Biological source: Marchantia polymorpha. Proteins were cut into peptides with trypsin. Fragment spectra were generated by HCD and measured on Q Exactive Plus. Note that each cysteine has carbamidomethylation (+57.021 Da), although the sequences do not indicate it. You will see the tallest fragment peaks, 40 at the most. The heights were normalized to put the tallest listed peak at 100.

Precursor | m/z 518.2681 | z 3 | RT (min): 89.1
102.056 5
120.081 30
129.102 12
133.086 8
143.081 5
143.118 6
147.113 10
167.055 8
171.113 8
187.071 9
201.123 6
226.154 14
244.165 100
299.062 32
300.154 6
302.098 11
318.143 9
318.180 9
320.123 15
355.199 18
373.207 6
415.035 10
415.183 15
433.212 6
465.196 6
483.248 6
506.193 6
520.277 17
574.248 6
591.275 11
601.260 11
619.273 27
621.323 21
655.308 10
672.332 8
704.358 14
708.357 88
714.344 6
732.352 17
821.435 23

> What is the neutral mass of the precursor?
The value is 1551.782 Da, the product of (m/z − 1.00728) and 3.

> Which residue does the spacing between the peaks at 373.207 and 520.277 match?
gap=147.070; residue=phenylalanine (F); residue mass=147.068

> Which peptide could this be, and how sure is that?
{"LGEDFGIISTFEPK": 0.99}

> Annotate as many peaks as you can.
m/z 102.06: immonium E
m/z 120.08: immonium F
m/z 129.10: y1-H2O
m/z 143.12: a2
m/z 147.11: y1
m/z 171.11: b2
m/z 187.07: int. GE
m/z 201.12: int. IS
m/z 226.15: y2-H2O
m/z 244.17: y2
m/z 300.15: b3
m/z 302.10: int. GED
m/z 318.18: int. FGI
m/z 320.12: int. DFG
m/z 355.20: y3-H2O
m/z 373.21: y3
m/z 415.18: b4
m/z 465.20: int. STFE
m/z 520.28: y4
m/z 591.28: a6
m/z 601.26: b6-H2O
m/z 619.27: b6
m/z 621.32: y5
m/z 704.36: a7
m/z 708.36: y6
m/z 714.34: b7-H2O
m/z 732.35: b7
m/z 821.44: y7

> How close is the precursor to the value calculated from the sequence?
Calc. m/z 518.2680, error +0.3 ppm.

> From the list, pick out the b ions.
b2, b3, b4, b6 and b7.

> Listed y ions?
y1, y2, y3, y4, y5, y6 and y7.